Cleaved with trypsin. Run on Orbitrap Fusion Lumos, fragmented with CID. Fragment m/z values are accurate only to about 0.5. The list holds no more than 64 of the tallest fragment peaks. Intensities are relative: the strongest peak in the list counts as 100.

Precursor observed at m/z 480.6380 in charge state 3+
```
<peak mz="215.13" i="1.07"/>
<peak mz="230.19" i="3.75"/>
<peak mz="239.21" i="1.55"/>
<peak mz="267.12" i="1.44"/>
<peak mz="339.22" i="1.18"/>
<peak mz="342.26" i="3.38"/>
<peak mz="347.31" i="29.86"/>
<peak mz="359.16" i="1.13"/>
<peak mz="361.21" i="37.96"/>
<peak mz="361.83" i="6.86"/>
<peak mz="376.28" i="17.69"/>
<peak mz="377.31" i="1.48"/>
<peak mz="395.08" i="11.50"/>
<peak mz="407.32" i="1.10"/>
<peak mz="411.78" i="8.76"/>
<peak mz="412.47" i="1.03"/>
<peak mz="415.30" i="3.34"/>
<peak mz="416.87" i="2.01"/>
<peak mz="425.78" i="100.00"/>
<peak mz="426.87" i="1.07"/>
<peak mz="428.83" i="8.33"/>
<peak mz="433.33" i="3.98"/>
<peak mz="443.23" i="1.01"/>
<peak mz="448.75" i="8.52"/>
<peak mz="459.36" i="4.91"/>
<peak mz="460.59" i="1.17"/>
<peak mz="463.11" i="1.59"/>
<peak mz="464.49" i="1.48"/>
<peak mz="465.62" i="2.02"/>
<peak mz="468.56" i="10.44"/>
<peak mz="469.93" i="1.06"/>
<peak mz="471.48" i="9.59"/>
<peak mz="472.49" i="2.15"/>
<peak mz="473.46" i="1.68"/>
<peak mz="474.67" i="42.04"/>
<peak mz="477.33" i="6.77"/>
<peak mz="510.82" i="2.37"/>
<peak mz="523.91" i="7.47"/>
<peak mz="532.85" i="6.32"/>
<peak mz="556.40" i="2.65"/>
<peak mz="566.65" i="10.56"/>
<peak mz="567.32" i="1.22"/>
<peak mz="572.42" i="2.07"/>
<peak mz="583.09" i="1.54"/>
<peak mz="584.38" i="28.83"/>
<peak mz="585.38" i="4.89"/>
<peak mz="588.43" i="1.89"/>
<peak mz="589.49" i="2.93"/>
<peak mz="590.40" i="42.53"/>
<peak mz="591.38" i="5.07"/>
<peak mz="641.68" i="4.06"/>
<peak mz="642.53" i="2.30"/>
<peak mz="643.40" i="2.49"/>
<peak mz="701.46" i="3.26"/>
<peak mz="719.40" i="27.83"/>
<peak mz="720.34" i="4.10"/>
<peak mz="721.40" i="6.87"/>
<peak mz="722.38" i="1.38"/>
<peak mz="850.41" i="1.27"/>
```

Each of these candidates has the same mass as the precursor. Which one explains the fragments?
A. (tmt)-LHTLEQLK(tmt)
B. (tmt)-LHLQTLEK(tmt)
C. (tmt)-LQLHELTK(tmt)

Chosen: C ((tmt)-LQLHELTK(tmt)). In terms of matched b and y ions, the counts are 4 for A, 7 for B and 13 for C.

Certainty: firm
Interpreted peaks:
mz,ion
425.78,b5 2+
590.40,y3
474.67,p-H2O 3+
361.21,b4 2+
584.38,b3
719.40,y4
376.28,y1
471.48,b2
428.83,y5 2+
721.40,b4
477.33,y2
532.85,b7 2+
591.38,y3 M+1
459.36,y2-H2O
585.38,b3 M+1
720.34,y4 M+1
701.46,y4-H2O
556.40,a3
472.49,b2 M+1
572.42,y3-H2O
377.31,y1 M+1
722.38,b4 M+1